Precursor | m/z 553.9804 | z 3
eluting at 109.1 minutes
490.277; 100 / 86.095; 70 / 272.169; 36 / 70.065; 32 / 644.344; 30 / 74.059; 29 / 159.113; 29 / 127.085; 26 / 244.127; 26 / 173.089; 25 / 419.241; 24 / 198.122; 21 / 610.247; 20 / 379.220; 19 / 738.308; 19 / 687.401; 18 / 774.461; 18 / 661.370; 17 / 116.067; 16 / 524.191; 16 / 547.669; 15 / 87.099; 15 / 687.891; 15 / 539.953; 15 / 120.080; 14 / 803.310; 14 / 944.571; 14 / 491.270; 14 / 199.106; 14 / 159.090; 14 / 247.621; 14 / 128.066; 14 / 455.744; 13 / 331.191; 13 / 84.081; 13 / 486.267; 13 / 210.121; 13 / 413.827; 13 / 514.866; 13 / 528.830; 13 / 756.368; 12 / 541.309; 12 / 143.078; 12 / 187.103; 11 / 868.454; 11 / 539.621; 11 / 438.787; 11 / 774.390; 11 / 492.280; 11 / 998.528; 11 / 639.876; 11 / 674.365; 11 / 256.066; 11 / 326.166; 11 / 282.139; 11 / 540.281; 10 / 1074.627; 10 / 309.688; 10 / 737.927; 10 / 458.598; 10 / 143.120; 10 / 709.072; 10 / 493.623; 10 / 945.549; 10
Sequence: AATPFVEGLLK(carb)AFPR
Reliability: probable
Competing matches: none found
Calculated monoisotopic mass: 1658.9144 Da | Intensity explained: 43% | From protein: Uracil phosphoribosyltransferase (upp, I3R8S6) | Species: Haloferax mediterranei
Assigned peaks:
- y2, 272.169
- y3, 419.241
- y3++, 210.121
- y4, 490.277
- y5, 661.370
- y5++, 331.191
- y6, 774.461
- y8, 944.571
- b3, 244.127
- y5-NH3, 644.344
- y6-NH3++, 379.220
- b9-H2O, 868.454
- imm. P, 70.065
- imm. T, 74.059
- imm. L/I, 86.095
- imm. F, 120.080
- imm. L/I M+1, 87.099

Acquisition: Taxonomy: Haloferax mediterranei ATCC 33500. The proteins were cleaved with trypsin. Ions fragmented via CID.